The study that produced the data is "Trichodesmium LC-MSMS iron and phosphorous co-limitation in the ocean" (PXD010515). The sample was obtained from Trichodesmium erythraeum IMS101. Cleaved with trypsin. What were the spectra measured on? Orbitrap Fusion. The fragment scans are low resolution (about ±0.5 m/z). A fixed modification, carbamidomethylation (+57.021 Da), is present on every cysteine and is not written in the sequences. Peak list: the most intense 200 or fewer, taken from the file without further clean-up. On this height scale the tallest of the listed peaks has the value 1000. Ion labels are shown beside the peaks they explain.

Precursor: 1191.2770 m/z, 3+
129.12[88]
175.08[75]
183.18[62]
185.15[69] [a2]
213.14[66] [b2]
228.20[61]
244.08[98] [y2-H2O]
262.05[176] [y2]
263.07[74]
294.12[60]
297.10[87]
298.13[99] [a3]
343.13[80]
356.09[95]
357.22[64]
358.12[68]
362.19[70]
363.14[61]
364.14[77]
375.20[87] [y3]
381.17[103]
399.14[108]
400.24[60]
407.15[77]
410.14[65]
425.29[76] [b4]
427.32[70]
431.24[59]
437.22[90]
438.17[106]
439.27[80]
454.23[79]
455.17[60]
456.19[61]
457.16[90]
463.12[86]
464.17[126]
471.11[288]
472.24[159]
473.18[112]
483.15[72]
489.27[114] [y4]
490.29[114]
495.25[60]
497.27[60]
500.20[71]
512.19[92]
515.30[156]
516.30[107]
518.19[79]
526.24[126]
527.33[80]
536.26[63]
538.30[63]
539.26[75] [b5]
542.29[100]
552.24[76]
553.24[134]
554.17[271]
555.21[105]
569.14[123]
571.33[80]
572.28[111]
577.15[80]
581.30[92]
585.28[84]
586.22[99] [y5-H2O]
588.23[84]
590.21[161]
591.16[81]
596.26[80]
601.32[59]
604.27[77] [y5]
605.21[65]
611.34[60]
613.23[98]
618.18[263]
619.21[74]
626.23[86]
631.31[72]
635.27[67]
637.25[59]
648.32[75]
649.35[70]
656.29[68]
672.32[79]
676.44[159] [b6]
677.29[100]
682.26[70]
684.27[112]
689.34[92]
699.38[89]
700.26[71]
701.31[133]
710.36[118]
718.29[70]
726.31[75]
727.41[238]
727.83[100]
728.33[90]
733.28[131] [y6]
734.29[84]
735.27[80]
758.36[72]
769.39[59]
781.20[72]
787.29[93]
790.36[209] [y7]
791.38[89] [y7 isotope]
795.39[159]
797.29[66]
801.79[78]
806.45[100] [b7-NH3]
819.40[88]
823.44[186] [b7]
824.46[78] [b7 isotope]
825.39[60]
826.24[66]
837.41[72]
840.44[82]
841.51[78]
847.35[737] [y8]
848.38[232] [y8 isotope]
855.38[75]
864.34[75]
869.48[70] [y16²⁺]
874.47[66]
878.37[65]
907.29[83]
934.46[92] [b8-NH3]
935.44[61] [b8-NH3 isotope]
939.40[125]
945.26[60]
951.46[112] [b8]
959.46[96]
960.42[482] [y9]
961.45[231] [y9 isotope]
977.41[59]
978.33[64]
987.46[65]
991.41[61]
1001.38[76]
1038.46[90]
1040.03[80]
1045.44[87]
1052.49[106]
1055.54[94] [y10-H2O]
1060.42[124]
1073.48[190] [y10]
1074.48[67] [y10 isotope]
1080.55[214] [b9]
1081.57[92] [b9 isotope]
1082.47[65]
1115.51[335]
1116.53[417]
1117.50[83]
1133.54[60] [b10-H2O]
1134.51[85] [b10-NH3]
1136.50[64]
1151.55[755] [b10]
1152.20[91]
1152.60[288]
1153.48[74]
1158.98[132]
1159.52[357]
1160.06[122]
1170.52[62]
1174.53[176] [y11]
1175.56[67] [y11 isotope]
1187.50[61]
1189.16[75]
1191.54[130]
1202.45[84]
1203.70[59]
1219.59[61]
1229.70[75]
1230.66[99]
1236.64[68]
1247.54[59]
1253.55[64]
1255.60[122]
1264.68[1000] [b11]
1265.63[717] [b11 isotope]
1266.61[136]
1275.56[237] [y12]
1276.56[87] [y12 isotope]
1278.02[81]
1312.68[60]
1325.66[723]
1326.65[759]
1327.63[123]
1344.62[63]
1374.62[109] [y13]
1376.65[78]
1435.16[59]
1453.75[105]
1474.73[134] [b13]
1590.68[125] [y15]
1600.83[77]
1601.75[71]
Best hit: VLLVNHFQEAIPLSTTAM[Oxidation]SEVTTILGGEDNIDK 99%
Mass error: -1.0 ppm
Intensity explained: 33%
Cleavages seen: 24 of 32
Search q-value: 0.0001
Protein's organism: Trichodesmium erythraeum
Residues whose order the peaks leave open: V1-L2, L3-V4, P12-L13, S14-A17, S19-E20, D32-K33